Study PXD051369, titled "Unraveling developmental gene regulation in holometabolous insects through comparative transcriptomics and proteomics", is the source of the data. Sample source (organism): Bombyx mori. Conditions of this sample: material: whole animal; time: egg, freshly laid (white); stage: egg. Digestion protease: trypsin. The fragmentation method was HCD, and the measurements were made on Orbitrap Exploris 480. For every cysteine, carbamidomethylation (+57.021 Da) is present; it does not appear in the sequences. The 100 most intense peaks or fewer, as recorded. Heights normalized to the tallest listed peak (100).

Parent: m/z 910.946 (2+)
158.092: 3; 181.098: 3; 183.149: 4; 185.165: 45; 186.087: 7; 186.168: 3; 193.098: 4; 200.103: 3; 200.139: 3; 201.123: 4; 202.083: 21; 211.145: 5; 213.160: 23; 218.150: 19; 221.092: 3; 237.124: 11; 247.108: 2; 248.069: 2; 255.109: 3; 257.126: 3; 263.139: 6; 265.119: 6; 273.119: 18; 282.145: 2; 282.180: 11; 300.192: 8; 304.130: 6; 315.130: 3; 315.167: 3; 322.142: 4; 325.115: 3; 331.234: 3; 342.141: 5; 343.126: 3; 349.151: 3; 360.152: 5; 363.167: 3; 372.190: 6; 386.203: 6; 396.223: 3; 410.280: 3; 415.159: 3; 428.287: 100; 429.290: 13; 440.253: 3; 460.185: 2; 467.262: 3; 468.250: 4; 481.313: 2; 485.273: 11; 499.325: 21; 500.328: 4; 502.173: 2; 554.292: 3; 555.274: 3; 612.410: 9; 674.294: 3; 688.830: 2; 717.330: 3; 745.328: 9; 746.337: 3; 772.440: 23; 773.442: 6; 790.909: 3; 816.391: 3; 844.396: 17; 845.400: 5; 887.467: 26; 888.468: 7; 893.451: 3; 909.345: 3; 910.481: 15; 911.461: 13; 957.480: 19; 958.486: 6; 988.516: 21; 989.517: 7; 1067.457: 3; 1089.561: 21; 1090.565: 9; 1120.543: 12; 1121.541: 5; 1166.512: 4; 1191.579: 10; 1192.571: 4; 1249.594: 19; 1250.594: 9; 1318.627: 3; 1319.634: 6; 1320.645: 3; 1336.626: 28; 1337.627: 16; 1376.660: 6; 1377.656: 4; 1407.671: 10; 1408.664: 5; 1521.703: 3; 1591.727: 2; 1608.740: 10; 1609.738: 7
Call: VISNASCTTN[Deamidated]CLAPLAK
Confidence: 99%
Modifications: deamidation on N10 | Theoretical neutral mass: 1819.8808 Da | Intensity explained: 70% | Cleavages seen: 14 of 16
Assigned peaks:
m/z 158.092: internal NA-CO
m/z 183.149: internal PL-CO
m/z 185.165: a2
m/z 186.087: internal NA
m/z 186.168: a2 isotope
m/z 200.139: y2-H2O
m/z 201.123: y2-NH3
m/z 202.083: internal SN
m/z 211.145: internal PL
m/z 213.160: b2
m/z 218.150: y2
m/z 248.069: internal SC
m/z 255.109: internal SNA-H2O
m/z 273.119: internal SNA
m/z 282.180: b3-H2O
m/z 300.192: b3
m/z 315.167: internal ISN
m/z 331.234: y3
m/z 360.152: internal SNAS
m/z 386.203: internal ISNA
m/z 396.223: b4-H2O
m/z 410.280: y4-H2O
m/z 428.287: y4
m/z 429.290: y4 isotope
m/z 460.185: internal N[Deamidated]CLA
m/z 467.262: b5-H2O
m/z 468.250: b5-NH3
m/z 485.273: b5
m/z 499.325: y5
m/z 500.328: y5 isotope
m/z 554.292: b6-H2O
m/z 555.274: b6-NH3
m/z 612.410: y6
m/z 772.440: y7
m/z 773.442: y7 isotope
m/z 887.467: y8
m/z 888.468: y8 isotope
m/z 988.516: y9
m/z 989.517: y9 isotope
m/z 1089.561: y10
m/z 1090.565: y10 isotope
m/z 1249.594: y11
m/z 1250.594: y11 isotope
m/z 1318.627: y12-H2O
m/z 1336.626: y12
m/z 1337.627: y12 isotope
m/z 1407.671: y13
m/z 1408.664: y13 isotope
m/z 1521.703: y14
m/z 1608.740: y15
m/z 1609.738: y15 isotope